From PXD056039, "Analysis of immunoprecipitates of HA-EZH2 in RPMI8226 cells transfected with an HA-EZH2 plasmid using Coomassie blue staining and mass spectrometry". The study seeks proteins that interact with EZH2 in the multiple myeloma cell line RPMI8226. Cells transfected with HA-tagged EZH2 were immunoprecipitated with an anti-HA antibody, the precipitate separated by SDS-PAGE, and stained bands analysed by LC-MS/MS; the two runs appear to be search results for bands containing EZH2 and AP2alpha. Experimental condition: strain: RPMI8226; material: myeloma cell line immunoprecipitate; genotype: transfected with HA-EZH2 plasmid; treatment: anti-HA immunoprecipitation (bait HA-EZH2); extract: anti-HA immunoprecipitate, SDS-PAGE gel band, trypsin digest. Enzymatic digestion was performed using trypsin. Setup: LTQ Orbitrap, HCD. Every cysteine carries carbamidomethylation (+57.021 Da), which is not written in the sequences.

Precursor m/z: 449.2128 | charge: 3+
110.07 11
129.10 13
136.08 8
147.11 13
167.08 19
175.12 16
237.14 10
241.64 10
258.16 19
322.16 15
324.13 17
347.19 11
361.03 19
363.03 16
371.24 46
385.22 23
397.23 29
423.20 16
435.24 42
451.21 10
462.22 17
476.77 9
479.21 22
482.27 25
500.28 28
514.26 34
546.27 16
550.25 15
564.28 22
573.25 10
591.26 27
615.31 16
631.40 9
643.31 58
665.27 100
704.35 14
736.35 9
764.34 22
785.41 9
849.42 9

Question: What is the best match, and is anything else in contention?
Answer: EMVHADVELM[Oxidation]R
Assignment confidence: 0.99

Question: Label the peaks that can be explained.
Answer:
  110.07 imm. H
  175.12 y1
  258.16 y2-CH4SO
  322.16 y2
  324.13 internal HAD
  371.24 y3-CH4SO
  423.20 internal VHAD
  435.24 y3
  479.21 b4-H2O
  500.28 y4-CH4SO
  546.27 y4-H2O
  550.25 b5-H2O
  564.28 y4
  665.27 b6-H2O
  764.34 b7-H2O
  785.41 y7-CH4SO
  849.42 y7
Likely co-fragmented peptide: RLDEELEDAEK/3 at m/z 449.55, with y1 147.11, y3 347.19, b3 385.22, y4 462.22, b4 514.26, y5 591.26, b5 643.31, y6 704.35